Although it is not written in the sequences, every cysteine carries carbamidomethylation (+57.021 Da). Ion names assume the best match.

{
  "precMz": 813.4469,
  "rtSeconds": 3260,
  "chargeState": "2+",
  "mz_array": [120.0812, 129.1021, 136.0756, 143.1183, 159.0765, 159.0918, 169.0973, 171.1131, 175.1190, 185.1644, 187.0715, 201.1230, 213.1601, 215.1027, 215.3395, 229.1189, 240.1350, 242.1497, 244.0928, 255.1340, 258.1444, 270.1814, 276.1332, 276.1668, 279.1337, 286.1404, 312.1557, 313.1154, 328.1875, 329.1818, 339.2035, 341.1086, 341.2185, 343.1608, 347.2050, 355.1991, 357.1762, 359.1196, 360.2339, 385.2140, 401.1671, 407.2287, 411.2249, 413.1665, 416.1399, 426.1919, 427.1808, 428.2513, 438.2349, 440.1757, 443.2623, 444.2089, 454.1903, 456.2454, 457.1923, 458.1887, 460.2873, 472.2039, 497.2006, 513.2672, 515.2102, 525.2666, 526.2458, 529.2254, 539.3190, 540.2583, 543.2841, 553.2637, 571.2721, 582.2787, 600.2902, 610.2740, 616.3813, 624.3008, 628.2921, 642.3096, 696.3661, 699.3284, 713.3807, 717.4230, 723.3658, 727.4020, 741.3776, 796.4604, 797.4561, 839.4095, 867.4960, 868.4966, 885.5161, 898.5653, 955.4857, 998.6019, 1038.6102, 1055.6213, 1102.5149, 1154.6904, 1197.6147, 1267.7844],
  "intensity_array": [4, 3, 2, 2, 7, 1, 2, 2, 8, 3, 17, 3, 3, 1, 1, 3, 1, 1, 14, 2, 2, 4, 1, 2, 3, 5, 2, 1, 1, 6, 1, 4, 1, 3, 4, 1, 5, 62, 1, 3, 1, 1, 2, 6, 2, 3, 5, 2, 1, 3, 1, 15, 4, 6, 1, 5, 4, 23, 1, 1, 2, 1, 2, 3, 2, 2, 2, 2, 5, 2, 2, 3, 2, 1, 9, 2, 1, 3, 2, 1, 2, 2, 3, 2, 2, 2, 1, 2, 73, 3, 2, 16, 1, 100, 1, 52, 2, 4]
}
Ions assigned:
m/z 143.1183: GI-CO internal
m/z 159.0765: a2
m/z 169.0973: AP internal
m/z 171.1131: GI internal
m/z 175.1190: y1
m/z 185.1644: IV-CO internal
m/z 187.0715: b2
m/z 201.1230: DI-CO internal
m/z 213.1601: IV internal
m/z 229.1189: DI internal
m/z 240.1350: TGV-H2O internal
m/z 242.1497: GIA internal
m/z 244.0928: b3
m/z 258.1444: TGV internal
m/z 270.1814: IVG internal
m/z 276.1668: y2
m/z 286.1404: GDI internal
m/z 328.1875: DIV internal
m/z 339.2035: GIAP internal
m/z 341.1086: b4-H2O
m/z 341.2185: VGIA internal
m/z 347.2050: y3
m/z 355.1991: PTGV internal
m/z 357.1762: AGDI internal
m/z 359.1196: b4
m/z 443.2623: y9 2+
m/z 444.2089: a5
m/z 454.1903: b5-H2O
m/z 460.2873: y4
m/z 472.2039: b5
m/z 539.3190: PTGVIA internal
m/z 553.2637: b6-H2O
m/z 571.2721: b6
m/z 616.3813: y6
m/z 628.2921: b7
m/z 713.3807: a8
m/z 717.4230: y7
m/z 723.3658: b8-H2O
m/z 741.3776: b8
m/z 796.4604: y8-H2O
m/z 797.4561: y8-NH3
m/z 868.4966: y9-NH3
m/z 885.5161: y9
m/z 998.6019: y10
m/z 1055.6213: y11
m/z 1154.6904: y12
m/z 1267.7844: y13
Candidate: DAGDIVGIAPTGVIATR
Match confidence: firm, 99%
Calculated monoisotopic mass: 1624.8784 Da; Share of listed intensity explained: 80%; Observed mass: 1624.879 Da; Order not shown by the fragments: D1-A2, A9-P10, G12-V13

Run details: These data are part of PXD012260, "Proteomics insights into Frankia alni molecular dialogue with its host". The sample material stems from Frankia alni ACN14a. The digestion used trypsin. Tandem mass spectra were obtained on Q Exactive.